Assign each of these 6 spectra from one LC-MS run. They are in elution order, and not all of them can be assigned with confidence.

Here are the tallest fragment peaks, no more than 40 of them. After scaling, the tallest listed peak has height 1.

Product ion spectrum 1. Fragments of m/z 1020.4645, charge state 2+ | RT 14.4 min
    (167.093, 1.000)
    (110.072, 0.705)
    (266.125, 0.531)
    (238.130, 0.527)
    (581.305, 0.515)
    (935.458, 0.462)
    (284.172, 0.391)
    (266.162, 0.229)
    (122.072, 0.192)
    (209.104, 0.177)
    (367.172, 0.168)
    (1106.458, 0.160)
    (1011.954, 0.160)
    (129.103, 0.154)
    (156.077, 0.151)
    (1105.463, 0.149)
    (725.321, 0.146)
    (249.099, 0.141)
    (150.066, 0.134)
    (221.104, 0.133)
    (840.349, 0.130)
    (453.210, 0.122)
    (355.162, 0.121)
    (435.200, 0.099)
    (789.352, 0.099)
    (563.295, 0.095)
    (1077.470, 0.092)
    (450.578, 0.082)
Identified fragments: a_1 (167.093); Imm-H (110.072); b_2 (266.125); a_2 (238.130); y_5 (581.305); y_8 (935.458); y_2 (284.172); y_2-H2O (266.162); b_3 (367.172); b_9 iso1 (1106.458); prec-NH3++ (1011.954); y_1-H2O (129.103); b_9 (1105.463); b_6 (725.321); internal-PQE (355.162); internal-PAEH (435.200); y_5-H2O (563.295); a_9 (1077.470)
Peptide call: H[Carbamidomethyl]ATKDDNEHPQEPAEHK
Estimated probability: 20%
Other possibilities: [Carbamidomethyl]-HATKDDNEHPQEPAEHK, probability 15%
Precursor neutral mass: 2038.914 Da

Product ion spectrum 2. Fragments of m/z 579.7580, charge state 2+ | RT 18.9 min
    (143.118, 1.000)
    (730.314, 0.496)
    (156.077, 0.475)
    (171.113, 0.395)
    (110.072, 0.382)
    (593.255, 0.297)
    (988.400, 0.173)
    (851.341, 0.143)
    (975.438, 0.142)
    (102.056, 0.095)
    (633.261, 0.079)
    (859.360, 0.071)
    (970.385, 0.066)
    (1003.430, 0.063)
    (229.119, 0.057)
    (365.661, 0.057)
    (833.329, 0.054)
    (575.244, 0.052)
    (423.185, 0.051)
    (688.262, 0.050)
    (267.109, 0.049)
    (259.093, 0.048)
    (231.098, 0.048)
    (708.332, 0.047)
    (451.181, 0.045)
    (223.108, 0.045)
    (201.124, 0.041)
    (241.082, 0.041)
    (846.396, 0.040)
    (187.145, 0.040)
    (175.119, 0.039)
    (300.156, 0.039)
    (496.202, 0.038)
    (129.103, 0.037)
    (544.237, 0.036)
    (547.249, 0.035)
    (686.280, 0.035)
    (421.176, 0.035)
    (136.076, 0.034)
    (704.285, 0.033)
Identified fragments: a_2 (143.118); y_6 (730.314); y_1 (156.077); b_2 (171.113); Imm-H (110.072); y_8 (988.400); a_9 (975.438); Imm-E (102.056); y_5 (633.261); y_7 (859.360); y_8-H2O (970.385); b_9 (1003.430); internal-VE (229.119); y_6++ (365.661); internal-PPQTE[Cation:Na] (575.244); internal-EE (259.093); internal-EE-CO (231.098); internal-VE-CO (201.124); internal-EE-H2O (241.082); b_3 (300.156); y_9++ (544.237); y_7-H2O++ (421.176)
Peptide call: AVEEPPQTEH plus a sodium ion in place of a proton (+21.982 Da), site not determined
Estimated probability: 90%
Other possibilities: n/a
Taxon: Equus caballus
Precursor neutral mass: 1157.501 Da

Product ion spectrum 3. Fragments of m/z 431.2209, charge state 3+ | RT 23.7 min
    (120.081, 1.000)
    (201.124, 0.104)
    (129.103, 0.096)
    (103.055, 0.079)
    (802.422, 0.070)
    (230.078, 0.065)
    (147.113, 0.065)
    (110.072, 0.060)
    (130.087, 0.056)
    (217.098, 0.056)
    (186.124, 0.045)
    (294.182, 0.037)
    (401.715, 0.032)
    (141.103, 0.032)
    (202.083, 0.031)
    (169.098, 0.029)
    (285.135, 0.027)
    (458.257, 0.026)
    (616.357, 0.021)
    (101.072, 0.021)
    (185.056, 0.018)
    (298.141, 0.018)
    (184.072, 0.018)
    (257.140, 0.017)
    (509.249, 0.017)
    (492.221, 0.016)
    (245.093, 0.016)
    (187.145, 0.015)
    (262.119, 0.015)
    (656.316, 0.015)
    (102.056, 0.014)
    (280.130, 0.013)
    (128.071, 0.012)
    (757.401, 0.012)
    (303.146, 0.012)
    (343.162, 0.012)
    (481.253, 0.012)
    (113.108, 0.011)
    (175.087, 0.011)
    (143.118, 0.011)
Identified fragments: Imm-F (120.081); y_1-H2O (129.103); y_6 (802.422); internal-ND (230.078); y_1 (147.113); Imm-H (110.072); y_1-NH3 (130.087); y_2 (294.182); y_6++ (401.715); internal-ND-CO (202.083); y_7++ (458.257); y_4 (616.357); internal-GEKH[Carbamidomethyl] (509.249); b_2-NH3 (245.093); b_2 (262.119); Imm-E (102.056); internal-NDL (343.162)
Peptide call: FNDLGEKH[Carbamidomethyl]FK
Estimated probability: 50%
Other possibilities: FNDLGEK[Carbamidomethyl]HFK, probability 20%
Precursor neutral mass: 1290.641 Da

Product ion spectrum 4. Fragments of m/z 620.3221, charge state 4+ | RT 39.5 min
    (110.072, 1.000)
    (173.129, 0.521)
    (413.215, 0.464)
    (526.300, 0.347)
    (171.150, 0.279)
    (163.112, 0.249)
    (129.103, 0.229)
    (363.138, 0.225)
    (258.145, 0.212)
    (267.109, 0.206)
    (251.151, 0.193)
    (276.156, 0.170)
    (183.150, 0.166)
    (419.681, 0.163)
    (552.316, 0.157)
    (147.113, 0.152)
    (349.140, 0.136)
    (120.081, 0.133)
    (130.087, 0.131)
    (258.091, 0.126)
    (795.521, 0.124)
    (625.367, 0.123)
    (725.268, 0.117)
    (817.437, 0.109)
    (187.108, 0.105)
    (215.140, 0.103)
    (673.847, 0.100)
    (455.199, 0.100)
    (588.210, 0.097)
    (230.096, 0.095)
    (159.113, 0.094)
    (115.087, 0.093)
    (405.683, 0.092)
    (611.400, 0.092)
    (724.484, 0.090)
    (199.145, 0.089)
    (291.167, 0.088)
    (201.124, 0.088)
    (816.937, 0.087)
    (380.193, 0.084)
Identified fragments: Imm-H (110.072); y_3 (413.215); y_4 (526.300); y_1-H2O (129.103); y_2-H2O (258.145); internal-HE (267.109); internal-HL (251.151); y_2 (276.156); a_2 (183.150); b_7++ (419.681); y_1 (147.113); y_1-NH3 (130.087); internal-PC[Carbamidomethyl] (258.091); y_5 (625.367); internal-PC[Carbamidomethyl]SENH (725.268); internal-PC[Carbamidomethyl]SEN (588.210); internal-PC[Carbamidomethyl]-CO (230.096); internal-LHE (380.193)
Peptide call: LPC[Carbamidomethyl]SENHLALALNRLC[Trioxidation]VLHEK
Estimated probability: 35%
Other possibilities: n/a
Precursor neutral mass: 2477.259 Da

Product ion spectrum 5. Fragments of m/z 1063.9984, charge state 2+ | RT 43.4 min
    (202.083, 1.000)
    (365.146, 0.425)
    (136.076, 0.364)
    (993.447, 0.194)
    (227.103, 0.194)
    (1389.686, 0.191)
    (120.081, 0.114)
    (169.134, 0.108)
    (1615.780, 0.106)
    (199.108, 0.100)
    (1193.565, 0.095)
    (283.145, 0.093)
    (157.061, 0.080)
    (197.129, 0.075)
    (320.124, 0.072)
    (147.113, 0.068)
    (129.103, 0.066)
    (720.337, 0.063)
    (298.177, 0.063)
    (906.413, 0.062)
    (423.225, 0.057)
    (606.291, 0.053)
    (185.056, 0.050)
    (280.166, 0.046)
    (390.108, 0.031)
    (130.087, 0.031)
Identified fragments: b_2 (202.083); b_3 (365.146); Imm-Y (136.076); y_8 (993.447); internal-PE (227.103); y_12 (1389.686); Imm-F (120.081); internal-PV-CO (169.134); y_14 (1615.780); internal-PE-CO (199.108); y_10 (1193.565); internal-PV (197.129); y_1 (147.113); y_1-H2O (129.103); y_6 (720.337); internal-PVT (298.177); y_7 (906.413); internal-PEPV (423.225); y_5 (606.291); b_2-NH3 (185.056); internal-PVT-H2O (280.166); internal-NC[Carbamidomethyl]D (390.108); y_1-NH3 (130.087)
Peptide call: SNYFPEPVTVSWNC[Carbamidomethyl]DALK
Estimated probability: 99%
Other possibilities: n/a
Calculated monoisotopic mass: 2125.9779 Da
Intensity explained: 94%
Cleavages seen: 10 of 17
Taxon: Equus caballus
Precursor neutral mass: 2125.982 Da
Termini: one end was not made by the enzyme

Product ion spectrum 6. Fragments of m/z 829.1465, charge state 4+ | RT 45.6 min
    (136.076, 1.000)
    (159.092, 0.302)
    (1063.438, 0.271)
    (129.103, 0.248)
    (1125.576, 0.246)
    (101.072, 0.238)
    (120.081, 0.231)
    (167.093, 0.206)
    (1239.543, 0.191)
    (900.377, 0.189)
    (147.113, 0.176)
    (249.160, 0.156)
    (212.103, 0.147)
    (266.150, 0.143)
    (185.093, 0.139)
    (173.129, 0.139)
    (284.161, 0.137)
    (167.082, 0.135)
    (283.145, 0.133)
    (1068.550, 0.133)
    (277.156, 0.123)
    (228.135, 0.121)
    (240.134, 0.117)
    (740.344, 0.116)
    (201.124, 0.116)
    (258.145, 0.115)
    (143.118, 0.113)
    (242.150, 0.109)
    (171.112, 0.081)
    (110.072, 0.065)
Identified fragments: Imm-Y (136.076); y_8 (1063.438); y_1-H2O (129.103); Imm-Q (101.072); b_13 (1239.543); y_7 (900.377); y_1 (147.113); internal-LY-CO (249.160); internal-PN (212.103); a_2 (173.129); internal-LY (277.156); internal-NL (228.135); b_3-H2O (240.134); y_6 (740.344); b_2 (201.124); b_3 (258.145); internal-LG-CO (143.118); internal-IQ (242.150); internal-LG (171.112); Imm-H (110.072)
Peptide call: SLGPHSC[Carbamidomethyl]SAN[Deamidated]GLGLYLIQGPNLYC[Carbamidomethyl]YSDVEK
Estimated probability: 60%
Other possibilities: n/a
Precursor neutral mass: 3312.557 Da

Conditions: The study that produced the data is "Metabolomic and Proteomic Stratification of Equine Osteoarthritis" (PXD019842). The biological source of the sample is Equus caballus. Sample conditions: material: synovial fluid; extract: native (no depletion). The enzyme used for digestion was trypsin. Note that the instrument was Q Exactive.